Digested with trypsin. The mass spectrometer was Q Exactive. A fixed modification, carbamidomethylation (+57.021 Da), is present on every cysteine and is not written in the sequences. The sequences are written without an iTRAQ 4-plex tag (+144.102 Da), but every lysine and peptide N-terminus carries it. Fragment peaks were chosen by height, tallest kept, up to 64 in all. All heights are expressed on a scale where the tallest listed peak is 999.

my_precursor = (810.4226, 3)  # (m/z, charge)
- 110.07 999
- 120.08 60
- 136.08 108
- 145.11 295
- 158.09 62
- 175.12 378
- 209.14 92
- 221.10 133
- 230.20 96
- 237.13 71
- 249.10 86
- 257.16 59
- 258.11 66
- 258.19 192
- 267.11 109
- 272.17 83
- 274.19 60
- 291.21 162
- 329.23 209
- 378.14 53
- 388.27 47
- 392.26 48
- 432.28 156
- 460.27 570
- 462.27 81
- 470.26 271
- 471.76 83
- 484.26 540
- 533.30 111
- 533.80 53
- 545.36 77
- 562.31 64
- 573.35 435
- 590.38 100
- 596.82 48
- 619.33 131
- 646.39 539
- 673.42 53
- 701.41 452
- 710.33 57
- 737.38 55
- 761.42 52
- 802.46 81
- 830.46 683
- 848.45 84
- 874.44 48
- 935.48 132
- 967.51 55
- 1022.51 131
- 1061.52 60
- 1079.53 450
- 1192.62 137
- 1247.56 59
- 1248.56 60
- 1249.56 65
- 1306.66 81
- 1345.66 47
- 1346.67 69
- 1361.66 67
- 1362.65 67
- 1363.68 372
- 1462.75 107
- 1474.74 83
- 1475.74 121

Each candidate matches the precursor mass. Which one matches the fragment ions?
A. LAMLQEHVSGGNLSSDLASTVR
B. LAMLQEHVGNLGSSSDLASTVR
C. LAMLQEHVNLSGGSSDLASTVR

B.

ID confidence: 99%
Annotated peaks: 110.07 imm. H | 145.11 tag ion | 158.09 y1-NH3 | 175.12 y1 | 209.14 int HV-CO | 230.20 a1 | 237.13 int HV | 249.10 int EH-H2O | 257.16 y2-NH3 | 258.11 int QE | 258.19 b1 | 267.11 int EH | 274.19 y2 | 329.23 b2 | 432.28 a3 | 460.27 b3 | 462.27 y4 | 484.26 b7²⁺ | 533.30 y5 | 533.80 b8²⁺ | 545.36 a4 | 562.31 b9²⁺ | 573.35 b4 | 596.82 y12²⁺ | 619.33 b10²⁺ | 646.39 y6 | 673.42 a5 | 701.41 b5 | 761.42 y7 | 802.46 a6 | 830.46 b6 | 848.45 y8 | 935.48 y9 | 967.51 b7 | 1022.51 y10 | 1061.52 y11-H2O | 1079.53 y11 | 1192.62 y12 | 1306.66 y13 | 1345.66 y14-H2O | 1346.67 y14-NH3 | 1363.68 y14 | 1462.75 y15